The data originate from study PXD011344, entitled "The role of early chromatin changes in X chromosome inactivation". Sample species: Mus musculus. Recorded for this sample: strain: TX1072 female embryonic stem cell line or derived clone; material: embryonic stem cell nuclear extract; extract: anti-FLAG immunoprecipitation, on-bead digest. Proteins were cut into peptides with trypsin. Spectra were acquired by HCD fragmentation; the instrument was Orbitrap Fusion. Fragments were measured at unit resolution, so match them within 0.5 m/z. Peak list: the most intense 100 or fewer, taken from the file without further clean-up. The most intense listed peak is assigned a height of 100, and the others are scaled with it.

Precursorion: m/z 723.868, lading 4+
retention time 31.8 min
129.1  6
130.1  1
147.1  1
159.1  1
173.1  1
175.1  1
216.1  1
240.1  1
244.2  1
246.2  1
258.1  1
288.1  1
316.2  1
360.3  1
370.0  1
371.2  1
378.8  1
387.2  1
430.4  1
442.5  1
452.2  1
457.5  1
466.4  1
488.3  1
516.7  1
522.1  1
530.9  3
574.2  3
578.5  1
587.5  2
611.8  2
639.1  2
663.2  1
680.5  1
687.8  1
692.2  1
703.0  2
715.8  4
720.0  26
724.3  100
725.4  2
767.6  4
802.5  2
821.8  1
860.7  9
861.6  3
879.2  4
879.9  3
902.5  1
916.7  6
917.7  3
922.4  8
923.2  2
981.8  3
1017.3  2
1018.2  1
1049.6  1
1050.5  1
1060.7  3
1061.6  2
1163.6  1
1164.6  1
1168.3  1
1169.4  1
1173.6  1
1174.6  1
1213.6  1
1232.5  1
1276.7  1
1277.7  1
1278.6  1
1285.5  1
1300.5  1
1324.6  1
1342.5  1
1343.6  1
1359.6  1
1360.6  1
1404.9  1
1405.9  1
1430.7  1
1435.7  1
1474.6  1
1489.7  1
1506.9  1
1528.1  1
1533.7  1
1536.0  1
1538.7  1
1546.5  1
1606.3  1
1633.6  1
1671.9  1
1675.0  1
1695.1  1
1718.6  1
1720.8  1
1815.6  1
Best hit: unknown